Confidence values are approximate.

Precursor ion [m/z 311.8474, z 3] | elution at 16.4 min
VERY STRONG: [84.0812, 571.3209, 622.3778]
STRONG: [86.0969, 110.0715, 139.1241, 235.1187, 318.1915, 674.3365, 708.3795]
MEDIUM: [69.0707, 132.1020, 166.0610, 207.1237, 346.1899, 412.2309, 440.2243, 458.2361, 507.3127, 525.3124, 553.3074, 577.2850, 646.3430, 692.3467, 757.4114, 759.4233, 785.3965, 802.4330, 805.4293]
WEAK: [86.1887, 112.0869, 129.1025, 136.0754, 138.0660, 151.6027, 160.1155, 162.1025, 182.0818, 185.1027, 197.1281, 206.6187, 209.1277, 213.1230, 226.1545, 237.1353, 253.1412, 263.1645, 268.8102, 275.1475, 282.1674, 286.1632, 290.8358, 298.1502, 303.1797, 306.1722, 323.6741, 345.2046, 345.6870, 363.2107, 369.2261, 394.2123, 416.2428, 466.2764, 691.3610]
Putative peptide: KPHPRGEI, 0.75
Annotated peaks: imm. K-17 = 84.08, imm. L/I = 86.10, imm. H = 110.07, imm. R-17 = 112.09, y1 = 132.10, b2-17 = 209.13, b2 = 226.15, y5^2 = 286.16, precursor-17^3 = 306.17, b3-18 = 345.20, y6-18^2 = 345.69, b3-17 = 346.19, b3 = 363.21, y7-18^2 = 394.21, int(PRGE) = 440.22, y5-18 = 553.31, y5 = 571.32, int(PHPRGE) = 674.34, y6-17 = 691.36, y6 = 708.38, b7-17 = 785.40, b7 = 802.43, y7 = 805.43

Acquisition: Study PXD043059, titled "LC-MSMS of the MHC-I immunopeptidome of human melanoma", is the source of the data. The sample analysed here came from Homo sapiens. Conditions of this sample: extract: MHC class I immunoprecipitated peptides. Protease digestion: not performed. Measured on orbitrap.